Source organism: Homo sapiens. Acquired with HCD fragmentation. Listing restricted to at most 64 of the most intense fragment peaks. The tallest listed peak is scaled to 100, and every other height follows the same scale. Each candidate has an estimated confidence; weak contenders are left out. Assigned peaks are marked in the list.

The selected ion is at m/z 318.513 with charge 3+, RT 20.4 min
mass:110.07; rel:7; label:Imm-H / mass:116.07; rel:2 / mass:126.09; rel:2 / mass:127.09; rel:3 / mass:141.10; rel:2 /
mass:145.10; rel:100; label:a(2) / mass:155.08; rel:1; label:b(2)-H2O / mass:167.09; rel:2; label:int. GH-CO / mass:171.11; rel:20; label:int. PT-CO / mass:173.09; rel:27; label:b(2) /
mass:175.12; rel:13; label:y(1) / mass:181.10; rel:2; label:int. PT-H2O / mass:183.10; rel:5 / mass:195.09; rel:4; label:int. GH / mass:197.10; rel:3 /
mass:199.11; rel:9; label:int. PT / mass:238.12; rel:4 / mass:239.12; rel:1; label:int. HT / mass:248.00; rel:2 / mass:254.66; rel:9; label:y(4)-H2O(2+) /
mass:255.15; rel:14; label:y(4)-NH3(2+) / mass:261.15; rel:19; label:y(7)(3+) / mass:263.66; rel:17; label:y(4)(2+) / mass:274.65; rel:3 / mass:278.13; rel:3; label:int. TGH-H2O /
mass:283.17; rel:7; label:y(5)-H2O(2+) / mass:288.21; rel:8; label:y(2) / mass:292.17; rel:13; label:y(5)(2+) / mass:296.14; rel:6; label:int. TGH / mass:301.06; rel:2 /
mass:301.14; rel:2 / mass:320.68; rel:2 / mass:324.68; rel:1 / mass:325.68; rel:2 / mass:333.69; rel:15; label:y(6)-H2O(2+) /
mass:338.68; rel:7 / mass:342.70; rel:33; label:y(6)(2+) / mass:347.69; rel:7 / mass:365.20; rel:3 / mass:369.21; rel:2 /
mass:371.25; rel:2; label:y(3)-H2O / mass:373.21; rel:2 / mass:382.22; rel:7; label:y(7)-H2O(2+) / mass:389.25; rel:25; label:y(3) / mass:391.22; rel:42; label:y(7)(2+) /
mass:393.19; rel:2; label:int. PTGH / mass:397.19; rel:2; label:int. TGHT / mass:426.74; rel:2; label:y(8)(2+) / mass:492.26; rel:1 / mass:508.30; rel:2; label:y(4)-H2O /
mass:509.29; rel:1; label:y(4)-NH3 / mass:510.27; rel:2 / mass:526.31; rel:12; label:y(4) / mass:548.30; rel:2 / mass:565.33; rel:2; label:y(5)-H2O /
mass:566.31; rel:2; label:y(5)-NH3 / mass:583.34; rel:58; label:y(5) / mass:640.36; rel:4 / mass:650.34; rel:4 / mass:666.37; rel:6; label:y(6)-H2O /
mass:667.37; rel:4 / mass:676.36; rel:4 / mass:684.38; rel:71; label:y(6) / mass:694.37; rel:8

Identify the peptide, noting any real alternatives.
TAPTGHTLR
P(correct): 99%